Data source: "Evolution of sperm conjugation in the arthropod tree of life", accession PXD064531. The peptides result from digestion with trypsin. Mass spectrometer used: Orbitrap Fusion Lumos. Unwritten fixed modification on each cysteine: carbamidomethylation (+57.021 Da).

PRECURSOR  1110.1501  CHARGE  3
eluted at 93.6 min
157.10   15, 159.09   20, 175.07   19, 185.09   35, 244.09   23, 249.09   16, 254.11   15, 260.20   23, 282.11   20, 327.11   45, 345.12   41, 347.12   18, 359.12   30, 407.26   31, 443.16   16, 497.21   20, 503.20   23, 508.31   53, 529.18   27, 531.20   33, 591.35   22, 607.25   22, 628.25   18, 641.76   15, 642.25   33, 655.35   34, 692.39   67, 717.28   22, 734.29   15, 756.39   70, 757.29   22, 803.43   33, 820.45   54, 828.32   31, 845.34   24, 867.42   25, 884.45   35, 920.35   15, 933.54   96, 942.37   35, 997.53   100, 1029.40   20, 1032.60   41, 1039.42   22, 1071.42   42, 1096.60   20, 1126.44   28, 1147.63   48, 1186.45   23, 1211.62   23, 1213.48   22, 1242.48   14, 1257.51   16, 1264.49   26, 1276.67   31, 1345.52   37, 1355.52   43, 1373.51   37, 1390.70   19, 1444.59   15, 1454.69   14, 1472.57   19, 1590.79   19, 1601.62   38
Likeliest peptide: DSPSCWWQGHSSCVEANEDVLQTM(ox)TFIK
Confidence: 90%
Mods: oxidation on M24; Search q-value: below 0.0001; Neutral mass: 3327.428 Da
Explained peaks:
159.09	imm. W
175.07	a2
260.20	y2
327.11	PSC-H2O internal
345.12	PSC internal
359.12	NED internal
407.26	y3
497.21	TM(ox)TF internal
508.31	y4
529.18	b5-H2O
531.20	PSCW internal
591.35	y5-CH4SO
655.35	y5
692.39	y6-CH4SO
717.28	PSCWW internal
756.39	y6
820.45	y7-CH4SO
845.34	PSCWWQ internal
867.42	y7-NH3
884.45	y7
933.54	y8-CH4SO
997.53	y8
1029.40	b8-H2O
1032.60	y9-CH4SO
1096.60	y9
1147.63	y10-CH4SO
1211.62	y10
1276.67	y11-CH4SO
1590.79	y14-CH4SO